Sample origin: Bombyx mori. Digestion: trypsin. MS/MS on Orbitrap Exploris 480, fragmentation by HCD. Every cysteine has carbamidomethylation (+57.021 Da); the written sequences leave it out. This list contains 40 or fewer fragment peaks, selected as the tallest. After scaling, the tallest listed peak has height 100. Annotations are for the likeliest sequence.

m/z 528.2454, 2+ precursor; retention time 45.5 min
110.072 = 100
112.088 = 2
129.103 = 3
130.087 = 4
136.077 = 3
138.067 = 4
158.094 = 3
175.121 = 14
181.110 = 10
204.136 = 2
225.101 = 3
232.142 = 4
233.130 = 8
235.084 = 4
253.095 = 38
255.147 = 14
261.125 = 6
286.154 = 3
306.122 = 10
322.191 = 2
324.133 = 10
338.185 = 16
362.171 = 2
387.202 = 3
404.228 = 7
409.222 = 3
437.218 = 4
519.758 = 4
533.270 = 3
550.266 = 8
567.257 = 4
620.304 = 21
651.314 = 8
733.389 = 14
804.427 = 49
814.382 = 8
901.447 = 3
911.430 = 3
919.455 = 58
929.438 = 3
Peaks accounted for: 338.185 y2+; 175.121 y1+; 651.314 y5+; 550.266 y4+; 814.382 y6+; 136.077 Imm-Y; 911.430 y7+; 158.094 y1-NH3+; 112.088 Imm-R-NH3
Likeliest peptide: GSPYTPDYR (probable, 90%)
Mods: none | Chemical formula: C47H66N12O16 | Mass error: +4.0 ppm | Backbone bonds with an ion: 6 of 8 | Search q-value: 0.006 | Observed mass: 1054.476 Da | Residues the ladder does not order: G1-S2, P6-D7